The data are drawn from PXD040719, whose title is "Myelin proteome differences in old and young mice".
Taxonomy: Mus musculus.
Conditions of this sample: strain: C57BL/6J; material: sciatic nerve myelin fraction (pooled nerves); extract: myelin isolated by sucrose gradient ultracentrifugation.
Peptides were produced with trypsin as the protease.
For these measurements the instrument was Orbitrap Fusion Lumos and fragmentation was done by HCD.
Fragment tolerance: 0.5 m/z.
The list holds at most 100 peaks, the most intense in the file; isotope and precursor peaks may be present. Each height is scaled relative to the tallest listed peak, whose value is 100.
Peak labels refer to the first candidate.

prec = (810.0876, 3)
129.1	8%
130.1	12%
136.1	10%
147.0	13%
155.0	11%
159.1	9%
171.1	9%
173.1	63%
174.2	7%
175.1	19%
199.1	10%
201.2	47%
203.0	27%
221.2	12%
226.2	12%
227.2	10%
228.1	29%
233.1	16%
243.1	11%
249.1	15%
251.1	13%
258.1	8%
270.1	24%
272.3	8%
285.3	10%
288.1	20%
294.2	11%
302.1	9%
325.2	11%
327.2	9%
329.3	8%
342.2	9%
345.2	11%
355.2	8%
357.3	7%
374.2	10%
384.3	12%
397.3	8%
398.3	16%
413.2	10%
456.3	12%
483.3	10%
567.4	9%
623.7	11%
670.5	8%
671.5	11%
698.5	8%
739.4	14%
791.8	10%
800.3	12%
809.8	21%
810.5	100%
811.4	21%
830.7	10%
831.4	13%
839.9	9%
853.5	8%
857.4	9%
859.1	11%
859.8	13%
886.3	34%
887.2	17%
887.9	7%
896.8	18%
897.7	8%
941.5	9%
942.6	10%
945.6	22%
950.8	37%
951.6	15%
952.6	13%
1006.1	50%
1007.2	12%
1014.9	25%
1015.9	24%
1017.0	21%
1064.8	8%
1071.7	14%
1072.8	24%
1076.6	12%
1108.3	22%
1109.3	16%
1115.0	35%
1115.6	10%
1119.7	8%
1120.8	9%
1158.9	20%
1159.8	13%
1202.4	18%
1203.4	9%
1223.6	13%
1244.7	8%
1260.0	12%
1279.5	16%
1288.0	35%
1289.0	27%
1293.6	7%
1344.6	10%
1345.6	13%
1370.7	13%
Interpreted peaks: y1 = 147.0; y2 = 294.2; y6 = 831.4; y10 = 1244.7; y13^2 = 800.3; y14^2 = 857.4; y15^2 = 886.3; y16^2 = 950.8; y17^2 = 1014.9; y19^2 = 1115.0; b2 = 201.2; b3 = 288.1; y1-H2O = 129.1; y1-NH3 = 130.1; b3-H2O = 270.1; a2 = 173.1; b9-NH3 or y16-H2O^2 = 941.5
Hits: {"SLSLQEGDQLLSARVFFENFK": "99%"}
PTMs: none; Calculated monoisotopic mass: 2427.2434 Da; Error: -1.0 ppm; Cleavages seen: 11 of 20; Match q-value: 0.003; Protein's organism: Mus musculus; Measured neutral mass: 2427.241 Da; Order not shown by the fragments: S1-L2, Q9-L11, S12-V15, F16-N19